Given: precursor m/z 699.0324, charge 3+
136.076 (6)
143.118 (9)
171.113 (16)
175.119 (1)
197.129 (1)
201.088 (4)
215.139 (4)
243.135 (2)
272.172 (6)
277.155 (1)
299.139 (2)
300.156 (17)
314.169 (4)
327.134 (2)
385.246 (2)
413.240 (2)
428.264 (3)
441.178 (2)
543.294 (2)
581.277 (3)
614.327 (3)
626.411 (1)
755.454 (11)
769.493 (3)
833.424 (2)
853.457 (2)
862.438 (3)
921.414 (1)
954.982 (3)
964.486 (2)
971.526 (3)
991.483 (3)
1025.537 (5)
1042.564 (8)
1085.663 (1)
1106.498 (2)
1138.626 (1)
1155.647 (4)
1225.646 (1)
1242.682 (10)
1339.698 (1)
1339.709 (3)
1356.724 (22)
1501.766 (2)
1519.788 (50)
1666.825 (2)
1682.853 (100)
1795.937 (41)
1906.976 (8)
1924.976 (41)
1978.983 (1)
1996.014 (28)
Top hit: VAEIYYNSLATDEVVRPR 99%
Chemical formula: C93H147N25O30
Calculated monoisotopic mass: 2094.0746 Da
Explained intensity: 92%
Bond coverage: 14 of 17
Measured neutral mass: 2094.075 Da
Order not shown by the fragments: T11-D12, V14-R16
Marked peaks: {"136.076": "imm(Y)", "143.118": "a2", "171.113": "b2", "175.119": "y1", "201.088": "int AE", "215.139": "int EI-28", "243.135": "int EI", "272.172": "y2", "277.155": "int IY", "299.139": "int YY-28", "300.156": "b3", "314.169": "int AEI", "327.134": "int YY", "385.246": "a4", "413.240": "b4", "441.178": "int YYN", "626.411": "y5", "755.454": "y6", "833.424": "y14-17^2", "853.457": "y7-17", "971.526": "y8", "1025.537": "y9-17", "1042.564": "y9", "1138.626": "y10-17", "1155.647": "y10", "1225.646": "y11-17", "1242.682": "y11", "1339.698": "y12-17", "1356.724": "y12", "1501.766": "y13-18", "1519.788": "y13", "1682.853": "y14", "1795.937": "y15", "1906.976": "y16-18", "1924.976": "y16", "1978.983": "y17-17", "1996.014": "y17"}

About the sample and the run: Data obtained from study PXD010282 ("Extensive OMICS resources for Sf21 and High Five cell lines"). Species in the dataset: Spodoptera frugiperda and Trichoplusia ni. The proteins had been digested by trypsin. Charge deconvolution was applied to those fragments whose charge was readable.